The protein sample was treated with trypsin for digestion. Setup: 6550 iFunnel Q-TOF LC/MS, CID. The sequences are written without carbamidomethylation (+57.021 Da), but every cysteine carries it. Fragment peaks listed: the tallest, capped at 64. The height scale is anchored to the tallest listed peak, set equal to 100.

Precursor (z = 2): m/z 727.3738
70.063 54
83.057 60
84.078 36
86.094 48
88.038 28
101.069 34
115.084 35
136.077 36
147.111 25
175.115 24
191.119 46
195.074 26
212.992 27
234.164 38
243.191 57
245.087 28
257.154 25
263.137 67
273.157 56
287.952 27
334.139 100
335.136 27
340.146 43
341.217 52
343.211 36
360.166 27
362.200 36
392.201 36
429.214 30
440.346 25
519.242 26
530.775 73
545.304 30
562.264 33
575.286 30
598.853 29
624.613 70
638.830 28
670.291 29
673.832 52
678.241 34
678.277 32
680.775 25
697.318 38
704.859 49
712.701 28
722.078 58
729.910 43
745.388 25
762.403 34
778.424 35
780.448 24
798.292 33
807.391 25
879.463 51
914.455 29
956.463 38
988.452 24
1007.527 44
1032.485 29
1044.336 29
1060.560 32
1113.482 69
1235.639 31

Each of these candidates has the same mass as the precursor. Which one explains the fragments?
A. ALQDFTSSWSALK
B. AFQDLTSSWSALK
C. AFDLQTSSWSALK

Option C: AFDLQTSSWSALK.

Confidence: 0.99
Labelled peaks: immonium L/I = 86.09, y1 = 147.11, a2 = 191.12, b3 = 334.14, b4-H2O = 429.21, b5 = 575.29, y7 = 778.42, y8 = 879.46, y9 = 1007.53, y11 = 1235.64